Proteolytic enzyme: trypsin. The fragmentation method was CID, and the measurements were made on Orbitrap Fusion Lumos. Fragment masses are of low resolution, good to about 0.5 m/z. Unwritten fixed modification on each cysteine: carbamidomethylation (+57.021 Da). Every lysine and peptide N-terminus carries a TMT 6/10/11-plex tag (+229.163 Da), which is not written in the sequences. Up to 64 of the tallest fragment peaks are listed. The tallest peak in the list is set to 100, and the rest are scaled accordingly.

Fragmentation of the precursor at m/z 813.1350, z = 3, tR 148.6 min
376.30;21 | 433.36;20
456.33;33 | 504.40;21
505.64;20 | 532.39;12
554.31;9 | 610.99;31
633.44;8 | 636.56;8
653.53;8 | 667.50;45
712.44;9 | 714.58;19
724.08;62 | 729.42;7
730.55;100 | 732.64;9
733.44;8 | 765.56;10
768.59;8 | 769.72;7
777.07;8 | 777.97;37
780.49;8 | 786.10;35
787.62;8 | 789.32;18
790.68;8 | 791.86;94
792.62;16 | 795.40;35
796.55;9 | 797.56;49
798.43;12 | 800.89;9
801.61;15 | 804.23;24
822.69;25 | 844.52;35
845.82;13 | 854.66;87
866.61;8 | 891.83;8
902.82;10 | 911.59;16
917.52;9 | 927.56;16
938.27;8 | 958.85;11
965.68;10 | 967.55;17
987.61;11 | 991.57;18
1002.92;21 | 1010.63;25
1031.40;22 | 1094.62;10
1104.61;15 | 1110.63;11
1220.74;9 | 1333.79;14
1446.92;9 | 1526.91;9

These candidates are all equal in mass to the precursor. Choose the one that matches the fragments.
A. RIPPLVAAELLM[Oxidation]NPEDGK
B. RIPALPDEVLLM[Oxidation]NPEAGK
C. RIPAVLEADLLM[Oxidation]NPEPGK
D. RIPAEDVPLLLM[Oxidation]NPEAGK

Option D.

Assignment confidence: high
Labelled peaks:
730.55  y5
854.66  b13(2+)
724.08  b11(2+)
797.56  b12(2+)
667.50  b4 or b10(2+)
844.52  y6
456.33  b6(2+)
610.99  b9(2+)
1010.63  b7
504.40  y3
376.30  y1
433.36  y2
714.58  y11(2+)
991.57  y7
967.55  b15(2+)
911.59  b6
1104.61  y8
1333.79  b10
1526.91  y12
712.44  y5-18
1220.74  b9
554.31  b8(2+)
1446.92  b11
768.59  a5
633.44  y4